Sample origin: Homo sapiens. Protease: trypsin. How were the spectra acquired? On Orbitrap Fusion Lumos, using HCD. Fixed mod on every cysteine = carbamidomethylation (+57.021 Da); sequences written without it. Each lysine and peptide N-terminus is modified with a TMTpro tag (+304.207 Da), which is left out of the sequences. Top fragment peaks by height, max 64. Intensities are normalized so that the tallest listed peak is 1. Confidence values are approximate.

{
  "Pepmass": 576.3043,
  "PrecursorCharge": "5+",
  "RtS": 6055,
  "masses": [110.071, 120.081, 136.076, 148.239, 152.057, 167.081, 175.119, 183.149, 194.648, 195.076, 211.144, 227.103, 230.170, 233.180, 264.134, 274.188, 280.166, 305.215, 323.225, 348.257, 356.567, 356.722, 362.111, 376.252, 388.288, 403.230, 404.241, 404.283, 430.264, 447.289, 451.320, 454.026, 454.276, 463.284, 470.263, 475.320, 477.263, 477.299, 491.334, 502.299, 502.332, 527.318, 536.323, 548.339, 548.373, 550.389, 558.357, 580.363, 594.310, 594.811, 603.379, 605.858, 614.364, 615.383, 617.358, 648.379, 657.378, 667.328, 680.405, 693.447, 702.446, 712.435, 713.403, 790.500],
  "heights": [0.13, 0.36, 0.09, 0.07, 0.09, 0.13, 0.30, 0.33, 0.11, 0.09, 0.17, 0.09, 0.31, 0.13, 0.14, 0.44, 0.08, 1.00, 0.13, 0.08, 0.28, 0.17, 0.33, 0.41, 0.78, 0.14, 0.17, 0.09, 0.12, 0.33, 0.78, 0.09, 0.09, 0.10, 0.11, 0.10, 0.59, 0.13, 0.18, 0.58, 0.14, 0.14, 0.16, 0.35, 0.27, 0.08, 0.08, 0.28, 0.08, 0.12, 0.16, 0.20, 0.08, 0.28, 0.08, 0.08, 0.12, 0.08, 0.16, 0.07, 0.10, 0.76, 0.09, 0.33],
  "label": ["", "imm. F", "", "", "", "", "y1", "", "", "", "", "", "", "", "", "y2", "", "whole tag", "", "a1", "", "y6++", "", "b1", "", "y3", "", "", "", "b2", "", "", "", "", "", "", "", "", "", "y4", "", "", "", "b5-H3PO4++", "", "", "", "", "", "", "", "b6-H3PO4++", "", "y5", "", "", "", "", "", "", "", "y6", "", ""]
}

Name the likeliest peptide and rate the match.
{"AAFS(ph)KDES(ph)KEPIVEVR": "99%"}

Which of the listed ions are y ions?
y1, y2, y3, y4, y5 and y6.

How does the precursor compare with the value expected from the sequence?
Theoretical m/z 576.3054; mass error -2.0 ppm.